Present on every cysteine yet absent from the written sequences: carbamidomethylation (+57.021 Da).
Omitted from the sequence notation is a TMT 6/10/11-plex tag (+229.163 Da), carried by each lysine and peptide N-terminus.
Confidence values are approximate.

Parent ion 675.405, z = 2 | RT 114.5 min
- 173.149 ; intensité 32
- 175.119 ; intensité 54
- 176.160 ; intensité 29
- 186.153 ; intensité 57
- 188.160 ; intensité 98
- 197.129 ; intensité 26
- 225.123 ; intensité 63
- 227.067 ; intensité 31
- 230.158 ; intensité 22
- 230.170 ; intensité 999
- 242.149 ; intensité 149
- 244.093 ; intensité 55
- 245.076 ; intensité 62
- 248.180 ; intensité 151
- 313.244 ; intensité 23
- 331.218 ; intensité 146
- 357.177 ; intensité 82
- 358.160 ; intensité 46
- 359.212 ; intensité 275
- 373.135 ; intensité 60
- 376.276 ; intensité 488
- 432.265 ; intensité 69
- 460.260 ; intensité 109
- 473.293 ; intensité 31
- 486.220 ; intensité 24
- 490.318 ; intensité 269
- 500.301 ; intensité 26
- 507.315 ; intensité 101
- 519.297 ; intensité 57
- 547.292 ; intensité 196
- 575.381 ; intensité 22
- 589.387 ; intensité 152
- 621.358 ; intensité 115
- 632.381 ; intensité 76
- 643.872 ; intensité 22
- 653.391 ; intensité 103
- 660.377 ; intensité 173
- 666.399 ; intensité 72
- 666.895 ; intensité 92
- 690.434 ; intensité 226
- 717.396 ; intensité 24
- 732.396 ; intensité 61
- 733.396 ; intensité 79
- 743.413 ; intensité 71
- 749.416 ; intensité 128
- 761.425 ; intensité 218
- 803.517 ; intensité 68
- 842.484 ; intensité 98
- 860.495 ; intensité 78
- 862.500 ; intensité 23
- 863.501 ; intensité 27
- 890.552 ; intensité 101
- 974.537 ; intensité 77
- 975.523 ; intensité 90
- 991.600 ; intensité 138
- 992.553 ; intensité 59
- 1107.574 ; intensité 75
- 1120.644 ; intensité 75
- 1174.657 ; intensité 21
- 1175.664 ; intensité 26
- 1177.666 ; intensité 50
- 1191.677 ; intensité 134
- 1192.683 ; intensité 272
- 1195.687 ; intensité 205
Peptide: ETSLTVNK
Chance of being right: 0.99
Molecular formula: C53[13C]8H106N12[15N]2O19; Matched intensity: 60%; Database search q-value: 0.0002; Source protein: Proteoglycan 4 (PRG4, Q92954); Precursor neutral mass: 1348.795 Da; Residues whose order the peaks leave open: none
Matched peaks: {"cleaved tag": 230.170, "a1": 331.218, "b1": 359.212, "y1": 376.276, "a2": 432.265, "b2": 460.260, "y2-NH3": 473.293, "y2": 490.318, "a3": 519.297, "b3": 547.292, "y3": 589.387, "a4": 632.381, "b4": 660.377, "p-H2O²⁺": 666.399, "p-NH3²⁺": 666.895, "y4": 690.434, "b5-H2O": 743.413, "b5": 761.425, "y5": 803.517, "b6-H2O": 842.484, "b6": 860.495, "y6": 890.552, "b7": 974.537, "y7": 991.600}

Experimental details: Sample species: Homo sapiens. Experimental condition: material: lung tissue; clinical group: never-smoker lung adenocarcinoma without EGFR or ALK alteration; extract: tryptic peptides, high-pH reversed-phase fraction, global proteome; fraction: 17. Proteins were cut into peptides with trypsin. The spectra come from Q Exactive, and fragmentation was by HCD.